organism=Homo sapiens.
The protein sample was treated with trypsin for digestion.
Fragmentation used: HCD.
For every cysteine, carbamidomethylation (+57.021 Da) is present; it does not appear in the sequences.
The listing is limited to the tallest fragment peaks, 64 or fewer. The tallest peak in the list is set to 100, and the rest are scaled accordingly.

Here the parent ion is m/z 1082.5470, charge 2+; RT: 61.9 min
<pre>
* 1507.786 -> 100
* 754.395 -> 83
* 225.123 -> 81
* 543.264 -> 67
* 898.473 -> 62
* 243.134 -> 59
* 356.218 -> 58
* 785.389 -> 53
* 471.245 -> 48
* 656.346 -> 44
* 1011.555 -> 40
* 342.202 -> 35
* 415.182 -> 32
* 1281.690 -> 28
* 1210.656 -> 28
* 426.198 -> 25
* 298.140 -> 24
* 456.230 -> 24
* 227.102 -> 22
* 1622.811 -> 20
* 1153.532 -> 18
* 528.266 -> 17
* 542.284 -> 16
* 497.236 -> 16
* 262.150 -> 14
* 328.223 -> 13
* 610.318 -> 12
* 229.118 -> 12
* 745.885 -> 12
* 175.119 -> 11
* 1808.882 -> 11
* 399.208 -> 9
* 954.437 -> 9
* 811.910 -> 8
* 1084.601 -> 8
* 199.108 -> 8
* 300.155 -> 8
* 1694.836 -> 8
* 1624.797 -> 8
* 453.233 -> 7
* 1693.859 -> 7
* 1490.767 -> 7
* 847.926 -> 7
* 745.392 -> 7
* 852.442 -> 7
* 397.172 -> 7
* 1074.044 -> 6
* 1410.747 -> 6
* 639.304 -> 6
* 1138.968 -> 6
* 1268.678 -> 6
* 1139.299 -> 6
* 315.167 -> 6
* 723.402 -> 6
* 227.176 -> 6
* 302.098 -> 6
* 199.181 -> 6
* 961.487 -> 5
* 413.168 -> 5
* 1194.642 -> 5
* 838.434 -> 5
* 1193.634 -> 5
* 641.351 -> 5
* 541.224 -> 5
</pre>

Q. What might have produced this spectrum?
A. [Acetyl]-SILDADPEAQALLEISGHSR
Conf.: 99%
Other contenders: nothing close

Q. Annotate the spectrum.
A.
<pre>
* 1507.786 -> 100 [y14+]
* 754.395 -> 83 [y14++]
* 225.123 -> 81 [b2-H2O+]
* 543.264 -> 67 [y5+]
* 898.473 -> 62 [y8+]
* 243.134 -> 59 [b2+]
* 356.218 -> 58 [b3+]
* 785.389 -> 53 [y7+]
* 471.245 -> 48 [b4+]
* 656.346 -> 44 [y6+]
* 1011.555 -> 40 [y9+]
* 342.202 -> 35 [int(ILD)]
* 415.182 -> 32 [int(LDAD)]
* 1281.690 -> 28 [y12+]
* 1210.656 -> 28 [y11+]
* 426.198 -> 25 [int(PEAQ)]
* 298.140 -> 24 [int(PEA)]
* 456.230 -> 24 [y4+]
* 227.102 -> 22 [int(PE)]
* 1622.811 -> 20 [y15+]
* 1153.532 -> 18 [b11+]
* 528.266 -> 17 [?]
* 542.284 -> 16 [b5+]
* 497.236 -> 16 [int(PEAQA)]
* 262.150 -> 14 [y2+]
* 328.223 -> 13 [a3+]
* 610.318 -> 12 [int(PEAQAL)]
* 229.118 -> 12 [int(LD)]
* 745.885 -> 12 [y14-NH3++]
* 175.119 -> 11 [y1+]
* 1808.882 -> 11 [y17+]
* 399.208 -> 9 [y3+]
* 954.437 -> 9 [b9+]
* 811.910 -> 8 [y15++]
* 1084.601 -> 8 [?]
* 199.108 -> 8 [int(PE-CO)]
* 300.155 -> 8 [int(LDA)]
* 1694.836 -> 8 [?]
* 1624.797 -> 8 [?]
* 453.233 -> 7 [b4-H2O+]
* 1693.859 -> 7 [y16+]
* 1490.767 -> 7 [?]
* 847.926 -> 7 [?]
* 745.392 -> 7 [y14-H2O++]
* 852.442 -> 7 [?]
* 397.172 -> 7 [?]
* 1074.044 -> 6 [precursor-NH3++]
* 1410.747 -> 6 [y13+]
* 639.304 -> 6 [b6-H2O+]
* 1138.968 -> 6 [?]
* 1268.678 -> 6 [?]
* 1139.299 -> 6 [?]
* 315.167 -> 6 [?]
* 723.402 -> 6 [?]
* 227.176 -> 6 [int(IL)]
* 302.098 -> 6 [int(DAD)]
* 199.181 -> 6 [int(IL-CO)]
* 961.487 -> 5 [y18++]
* 413.168 -> 5 [int(ADPE)]
* 1194.642 -> 5 [y11-NH3+ M+1]
* 838.434 -> 5 [?]
* 1193.634 -> 5 [y11-NH3+]
* 641.351 -> 5 [y12++]
* 541.224 -> 5 [?]
</pre>

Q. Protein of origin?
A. MTOR-associated protein MEAK7 (MEAK7, Q6P9B6), residues 425 to 444.

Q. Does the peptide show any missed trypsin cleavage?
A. No missed cleavages.